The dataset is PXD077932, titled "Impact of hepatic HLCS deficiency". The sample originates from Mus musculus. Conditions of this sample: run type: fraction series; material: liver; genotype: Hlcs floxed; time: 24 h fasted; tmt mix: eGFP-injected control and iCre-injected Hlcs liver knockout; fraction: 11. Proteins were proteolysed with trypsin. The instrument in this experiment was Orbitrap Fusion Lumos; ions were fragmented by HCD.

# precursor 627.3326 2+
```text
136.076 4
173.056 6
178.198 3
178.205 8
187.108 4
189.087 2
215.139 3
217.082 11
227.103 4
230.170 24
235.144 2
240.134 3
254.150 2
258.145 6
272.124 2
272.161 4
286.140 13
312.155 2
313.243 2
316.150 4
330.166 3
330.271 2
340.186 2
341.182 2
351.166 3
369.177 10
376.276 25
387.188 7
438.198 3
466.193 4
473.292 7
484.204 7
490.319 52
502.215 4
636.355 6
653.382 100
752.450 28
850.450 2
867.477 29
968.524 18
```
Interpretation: DGLTDVYNK(tmt)
ID confidence: 99%
PTMs: a TMT 6/10/11-plex tag on K9
Molecular formula: C52[13C]4H89N12[15N]O19
Theoretical neutral mass: 1252.6502 Da
Mass error: +0.3 ppm
Share of listed intensity explained: 89%
Backbone bonds with an ion: 7 of 8
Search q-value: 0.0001
Measured neutral mass: 1252.651 Da
Explained peaks:
```text
136.076 4 [immonium Y]
173.056 6 [b2]
178.198 3 [unknown]
178.205 8 [unknown]
187.108 4 [unknown]
189.087 2 [int. TD-28]
215.139 3 [int. LT]
217.082 11 [int. TD]
227.103 4 [unknown]
230.170 24 [whole tag]
235.144 2 [unknown]
240.134 3 [unknown]
254.150 2 [int. GLT-18]
258.145 6 [a3]
272.124 2 [unknown]
272.161 4 [int. GLT]
286.140 13 [b3]
312.155 2 [int. LTD-18]
313.243 2 [unknown]
316.150 4 [int. TDV]
330.166 3 [int. LTD]
330.271 2 [unknown]
340.186 2 [unknown]
341.182 2 [unknown]
351.166 3 [unknown]
369.177 10 [b4-18]
376.276 25 [y1]
387.188 7 [b4]
438.198 3 [unknown]
466.193 4 [unknown]
473.292 7 [y2-17]
484.204 7 [b5-18]
490.319 52 [y2]
502.215 4 [b5]
636.355 6 [y3-17]
653.382 100 [y3]
752.450 28 [y4]
850.450 2 [y5-17]
867.477 29 [y5]
968.524 18 [y6]
```